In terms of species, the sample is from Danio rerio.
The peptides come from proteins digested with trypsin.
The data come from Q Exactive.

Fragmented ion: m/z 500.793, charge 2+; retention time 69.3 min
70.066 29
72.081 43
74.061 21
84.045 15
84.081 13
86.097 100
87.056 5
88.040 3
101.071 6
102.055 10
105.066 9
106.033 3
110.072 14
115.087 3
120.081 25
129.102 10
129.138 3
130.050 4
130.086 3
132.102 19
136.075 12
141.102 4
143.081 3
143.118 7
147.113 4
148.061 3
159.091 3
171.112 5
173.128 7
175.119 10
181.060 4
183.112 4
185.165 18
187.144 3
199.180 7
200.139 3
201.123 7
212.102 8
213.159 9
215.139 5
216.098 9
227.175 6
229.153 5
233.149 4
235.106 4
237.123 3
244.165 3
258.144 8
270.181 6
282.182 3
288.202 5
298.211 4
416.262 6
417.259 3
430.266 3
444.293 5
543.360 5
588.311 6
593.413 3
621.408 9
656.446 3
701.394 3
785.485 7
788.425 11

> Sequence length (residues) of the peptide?
The peptide is 9 residues long.

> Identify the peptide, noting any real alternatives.
SQELVGVLR
Conf.: 0.90

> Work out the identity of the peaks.
72.081 [imm. V]; 84.045 [imm. E-H2O]; 86.097 [imm. L/I]; 101.071 [imm. Q]; 102.055 [imm. E]; 175.119 [y1]; 216.098 [b2]; 270.181 [int. LVG]; 288.202 [y2]; 444.293 [y4]; 543.360 [y5]; 656.446 [y6]; 785.485 [y7]
Apparently also in the isolation window: VLSIGDGIAR (2+, m/z 500.79): 213.159 [b2]; 416.262 [y4]; 588.311 [y6]; 701.394 [y7]; 788.425 [y8]